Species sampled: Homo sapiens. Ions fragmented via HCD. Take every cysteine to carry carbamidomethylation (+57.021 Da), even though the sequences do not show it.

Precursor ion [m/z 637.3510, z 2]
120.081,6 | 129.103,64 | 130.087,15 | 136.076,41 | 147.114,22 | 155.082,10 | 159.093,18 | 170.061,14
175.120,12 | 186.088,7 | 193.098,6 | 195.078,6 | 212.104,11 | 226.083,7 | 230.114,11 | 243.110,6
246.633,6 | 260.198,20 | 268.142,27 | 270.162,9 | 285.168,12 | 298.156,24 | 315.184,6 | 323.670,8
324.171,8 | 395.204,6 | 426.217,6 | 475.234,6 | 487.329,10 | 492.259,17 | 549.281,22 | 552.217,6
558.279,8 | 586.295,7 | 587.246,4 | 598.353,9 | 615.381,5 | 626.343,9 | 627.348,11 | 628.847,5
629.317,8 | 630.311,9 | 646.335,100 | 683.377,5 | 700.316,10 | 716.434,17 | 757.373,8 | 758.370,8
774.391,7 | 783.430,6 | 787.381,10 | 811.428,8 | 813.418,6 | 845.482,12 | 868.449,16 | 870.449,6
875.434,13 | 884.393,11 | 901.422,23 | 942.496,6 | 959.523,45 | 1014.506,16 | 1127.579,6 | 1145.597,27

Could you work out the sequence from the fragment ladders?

The precursor m/z of 637.3510 at charge 2+ translates to a neutral mass of 1272.687 Da.

y ions read from the C-terminal end; the starting point is water plus a proton (19.018):
y1 147.114: +128.096 = K
y2 260.198: +113.084 = L/I
y4 487.329: +227.131 = a gap that fits A + R, or L/I + N, or Q + V (order open)
y5 615.381: +128.052 = Q
y6 716.434: +101.053 = T
y7 845.482: +129.048 = E
y8 959.523: +114.041 = N
y9 1145.597: +186.074 = W
Gap between the last y ion and the whole peptide (MH+): 128.10 = K

b ladder as read from the N-terminus, with a proton (1.007) as the base:
b2 315.184: +314.177 = a gap that fits K + W (order open)
b4 558.279: +243.095 = a gap that fits D + Q, or E + N, or G + W (order open)
b6 787.381: +229.102 = a gap that fits Q + T (order open)
b7 901.422: +114.041 = N
b8 1014.506: +113.084 = L/I
b9 1127.579: +113.073 = L/I
Gap between the last b ion and the whole peptide (MH+, less water): 128.11 = K

This spectrum was matched to KWNETQNILK, which has a computed mass of 1272.683 Da. The steps do not tell L from I, so the letters chosen there are not shown by the ladders.

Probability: 99%
Peak labels: y1 at 147.114, y2 at 260.198, y4 at 487.329, y5 at 615.381, y6 at 716.434, y7 at 845.482, y8 at 959.523, y9 at 1145.597, b2 at 315.184, b4 at 558.279, b6 at 787.381, b7 at 901.422, b8 at 1014.506, b9 at 1127.579, y1-H2O at 129.103, y1-NH3 at 130.087, y5-NH3 at 598.353, y8-NH3 at 942.496, b2-NH3 at 298.156, b7-NH3 at 884.393, precursor-NH3 2+ at 628.847, Imm-W at 159.093